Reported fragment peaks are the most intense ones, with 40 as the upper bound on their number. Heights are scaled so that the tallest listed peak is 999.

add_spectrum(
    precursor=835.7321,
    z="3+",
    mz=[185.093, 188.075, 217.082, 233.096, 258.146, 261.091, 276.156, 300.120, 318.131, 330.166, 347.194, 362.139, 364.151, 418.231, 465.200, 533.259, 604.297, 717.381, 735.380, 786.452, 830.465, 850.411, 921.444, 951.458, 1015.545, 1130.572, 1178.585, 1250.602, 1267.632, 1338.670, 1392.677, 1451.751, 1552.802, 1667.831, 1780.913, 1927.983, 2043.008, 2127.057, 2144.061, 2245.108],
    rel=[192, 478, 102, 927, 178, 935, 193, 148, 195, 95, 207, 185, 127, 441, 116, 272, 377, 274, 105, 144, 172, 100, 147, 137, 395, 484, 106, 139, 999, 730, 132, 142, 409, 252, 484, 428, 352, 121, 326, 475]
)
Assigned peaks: y12 at 1267.632, b2 at 261.091, a2 at 233.096, y13 at 1338.670, y17 at 1780.913, y11 at 1130.572, y21 at 2245.108, y4 at 418.231, y18 at 1927.983, y15 at 1552.802, y10 at 1015.545, y6 at 604.297, y19 at 2043.008, y20 at 2144.061, y7 at 717.381, y5 at 533.259, y16 at 1667.831, y3 at 347.194, TTD internal at 318.131, y2 at 276.156, b3 at 362.139, y2-H2O at 258.146, y8 at 830.465, TTD-H2O internal at 300.120, y14 at 1451.751, y12-NH3 at 1250.602, b17²⁺ at 951.458, TDF internal at 364.151, TTDF internal at 465.200, TD internal at 217.082, y3-NH3 at 330.166
First choice: METTDFIDTLAHDGQLLADAAEK
Posterior probability: 99%
Modified residues: none
Calculated monoisotopic mass: 2504.1741 Da
Precursor mass error: +0.2 ppm
Explained intensity: 88%
Cleavages seen: 19 of 22
Order not fixed by the main ion series: M1-E2, G14-Q15, E22-K23

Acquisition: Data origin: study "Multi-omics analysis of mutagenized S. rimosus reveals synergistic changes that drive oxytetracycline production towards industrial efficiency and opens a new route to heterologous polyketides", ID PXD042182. The sample comes from Streptomyces rimosus subsp. rimosus. Sample details: material: cells. The protein sample was treated with trypsin for digestion. Acquisition instrument: Q Exactive HF. Peaks come from MaxQuant's processed lists, in which most multiply charged fragments are given as 1+.